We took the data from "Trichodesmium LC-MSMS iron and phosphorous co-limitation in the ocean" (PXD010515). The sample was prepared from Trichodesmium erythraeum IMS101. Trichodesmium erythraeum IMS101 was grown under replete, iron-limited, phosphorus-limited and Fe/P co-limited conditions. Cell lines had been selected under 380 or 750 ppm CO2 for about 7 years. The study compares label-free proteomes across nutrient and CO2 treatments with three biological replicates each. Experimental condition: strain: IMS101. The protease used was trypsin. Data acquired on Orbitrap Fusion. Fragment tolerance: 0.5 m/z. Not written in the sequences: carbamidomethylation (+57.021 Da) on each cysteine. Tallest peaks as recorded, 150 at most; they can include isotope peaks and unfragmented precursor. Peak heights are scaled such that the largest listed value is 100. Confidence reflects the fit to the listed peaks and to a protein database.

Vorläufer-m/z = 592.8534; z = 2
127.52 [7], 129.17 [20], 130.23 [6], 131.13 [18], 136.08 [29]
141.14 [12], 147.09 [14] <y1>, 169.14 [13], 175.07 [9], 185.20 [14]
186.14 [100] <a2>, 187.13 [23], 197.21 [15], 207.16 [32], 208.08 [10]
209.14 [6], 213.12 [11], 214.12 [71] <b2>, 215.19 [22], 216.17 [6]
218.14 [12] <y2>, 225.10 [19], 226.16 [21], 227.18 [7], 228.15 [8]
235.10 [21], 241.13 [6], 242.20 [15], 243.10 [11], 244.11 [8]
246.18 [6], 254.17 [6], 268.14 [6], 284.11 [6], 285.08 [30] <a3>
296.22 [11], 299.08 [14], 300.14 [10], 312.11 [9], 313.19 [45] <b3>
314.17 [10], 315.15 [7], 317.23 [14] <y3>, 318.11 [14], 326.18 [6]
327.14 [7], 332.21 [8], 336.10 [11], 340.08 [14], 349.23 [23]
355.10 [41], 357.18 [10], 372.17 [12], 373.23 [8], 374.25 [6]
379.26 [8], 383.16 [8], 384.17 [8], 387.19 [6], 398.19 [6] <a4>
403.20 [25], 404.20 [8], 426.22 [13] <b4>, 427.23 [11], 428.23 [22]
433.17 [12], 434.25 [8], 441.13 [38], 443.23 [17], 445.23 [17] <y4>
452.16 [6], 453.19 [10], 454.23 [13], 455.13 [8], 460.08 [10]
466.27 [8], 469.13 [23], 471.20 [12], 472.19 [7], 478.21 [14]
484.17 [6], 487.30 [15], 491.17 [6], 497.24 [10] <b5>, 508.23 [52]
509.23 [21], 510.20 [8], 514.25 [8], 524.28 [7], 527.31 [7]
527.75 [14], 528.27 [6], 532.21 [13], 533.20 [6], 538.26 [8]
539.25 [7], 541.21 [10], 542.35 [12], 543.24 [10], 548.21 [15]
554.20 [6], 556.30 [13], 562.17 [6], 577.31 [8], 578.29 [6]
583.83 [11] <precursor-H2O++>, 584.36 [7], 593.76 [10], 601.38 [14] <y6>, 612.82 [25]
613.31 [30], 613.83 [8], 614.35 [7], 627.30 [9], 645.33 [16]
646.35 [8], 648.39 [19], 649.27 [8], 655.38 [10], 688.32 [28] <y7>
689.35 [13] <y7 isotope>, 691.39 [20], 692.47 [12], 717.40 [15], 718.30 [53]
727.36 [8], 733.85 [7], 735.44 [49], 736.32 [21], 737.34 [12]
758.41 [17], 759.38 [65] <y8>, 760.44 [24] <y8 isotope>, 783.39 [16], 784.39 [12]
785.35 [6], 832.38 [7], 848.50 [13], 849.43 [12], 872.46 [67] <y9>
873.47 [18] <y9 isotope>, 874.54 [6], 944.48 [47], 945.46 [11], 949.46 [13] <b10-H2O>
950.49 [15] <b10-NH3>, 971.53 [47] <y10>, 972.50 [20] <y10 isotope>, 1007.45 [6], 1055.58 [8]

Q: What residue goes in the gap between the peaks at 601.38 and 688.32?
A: The interval measures 86.94 and matches serine (S), residue mass 87.03.

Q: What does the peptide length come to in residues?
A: 12 amino acid residues.

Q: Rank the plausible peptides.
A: NVVLASGVQVAK [99%]

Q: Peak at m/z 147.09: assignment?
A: m/z 147.09 is labelled y1, which refers to the last residue (K), charge 1+.

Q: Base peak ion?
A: What appears at m/z 186.14 is a2, namely the first 2 residues (NV), charge 1+, minus CO.

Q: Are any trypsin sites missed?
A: None.